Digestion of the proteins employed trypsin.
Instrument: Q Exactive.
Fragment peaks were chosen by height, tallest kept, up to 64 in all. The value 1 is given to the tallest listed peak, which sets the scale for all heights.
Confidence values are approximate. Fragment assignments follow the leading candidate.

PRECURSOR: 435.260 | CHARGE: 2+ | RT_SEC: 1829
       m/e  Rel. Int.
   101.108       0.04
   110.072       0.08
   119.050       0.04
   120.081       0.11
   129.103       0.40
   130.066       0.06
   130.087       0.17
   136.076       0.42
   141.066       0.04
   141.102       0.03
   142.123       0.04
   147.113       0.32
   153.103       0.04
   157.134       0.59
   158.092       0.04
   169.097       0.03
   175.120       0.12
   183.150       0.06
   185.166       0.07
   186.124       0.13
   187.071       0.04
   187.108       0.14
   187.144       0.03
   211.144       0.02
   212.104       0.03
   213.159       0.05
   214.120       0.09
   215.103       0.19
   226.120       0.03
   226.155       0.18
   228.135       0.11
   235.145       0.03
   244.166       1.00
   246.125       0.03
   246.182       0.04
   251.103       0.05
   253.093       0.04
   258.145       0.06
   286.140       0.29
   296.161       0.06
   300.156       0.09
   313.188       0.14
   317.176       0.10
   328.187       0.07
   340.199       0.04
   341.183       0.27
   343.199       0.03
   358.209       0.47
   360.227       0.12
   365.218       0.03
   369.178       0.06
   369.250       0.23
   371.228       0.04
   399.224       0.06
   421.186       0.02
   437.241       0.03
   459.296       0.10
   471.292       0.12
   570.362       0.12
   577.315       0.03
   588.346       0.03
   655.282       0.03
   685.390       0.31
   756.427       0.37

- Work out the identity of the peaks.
  y2 (244.17); a2 (157.13); y3 (358.21); y1-H2O (129.10); y7 (756.43); y1 (147.11); y6 (685.39); ADV internal (286.14); y3-NH3 (341.18); DV internal (215.10); y2-H2O (226.16); y1-NH3 (130.09); DV-CO internal (187.11); y5 (570.36); y4 (471.29); IN internal (228.14); b3 (300.16); DVI internal (328.19); VI-CO internal (185.17); b4 (399.22); VI internal (213.16); AD internal (187.07); y3-H2O (340.20); immonium K (101.11); a4 (371.23); NP internal (212.10); y6²⁺ (343.20)

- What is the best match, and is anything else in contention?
  IADVINPK
Confidence: 99%

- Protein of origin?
  NAD(P)/FAD-dependent oxidoreductase (FUT82_15030, A0AAE6IVV9, Treponema phagedenis), residues 89 to 96 (not unique: other genes encoding it, 1).